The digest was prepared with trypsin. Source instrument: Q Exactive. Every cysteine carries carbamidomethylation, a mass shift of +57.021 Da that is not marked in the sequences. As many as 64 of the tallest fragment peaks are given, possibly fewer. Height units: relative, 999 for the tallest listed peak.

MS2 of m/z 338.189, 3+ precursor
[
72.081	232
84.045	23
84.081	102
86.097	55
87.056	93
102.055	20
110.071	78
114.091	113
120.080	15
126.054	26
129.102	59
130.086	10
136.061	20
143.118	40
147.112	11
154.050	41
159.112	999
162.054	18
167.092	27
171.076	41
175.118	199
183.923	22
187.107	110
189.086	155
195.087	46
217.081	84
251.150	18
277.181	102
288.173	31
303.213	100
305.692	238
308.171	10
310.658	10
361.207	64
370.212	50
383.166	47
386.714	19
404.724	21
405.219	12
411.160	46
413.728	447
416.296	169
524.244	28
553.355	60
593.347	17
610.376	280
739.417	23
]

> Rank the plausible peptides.
SVSEGHLKR
Conf.: 99%

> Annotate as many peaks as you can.
72.081 immonium V, 84.045 immonium E-H2O, 84.081 immonium K-NH3, 86.097 immonium L/I, 102.055 immonium E, 110.071 immonium H, 159.112 a2, 167.092 internal-GH-CO, 175.118 y1, 187.107 b2, 189.086 internal-SE-CO, 195.087 internal-GH, 217.081 internal-SE, 251.150 internal-HL, 277.181 y4(2+), 303.213 y2, 305.692 y5(2+), 308.171 internal-GHL, 361.207 y6-H2O(2+), 370.212 y6(2+), 404.724 y7-H2O(2+), 405.219 y7-NH3(2+), 411.160 internal-SEGH, 413.728 y7(2+), 416.296 y3, 553.355 y4, 593.347 y5-NH3, 610.376 y5, 739.417 y6

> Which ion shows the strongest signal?
At m/z 159.112 the ion is a2, which denotes the first 2 residues (SV), charge 1+, minus CO.

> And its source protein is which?
Glial fibrillary acidic protein (Gfap, P47819, Rattus norvegicus), residues 396 to 404; the same sequence is also encoded elsewhere (other genes: 1).

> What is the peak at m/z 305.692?
m/z 305.692 is due to y5(2+), that is, the last 5 residues (GHLKR), charge 2+.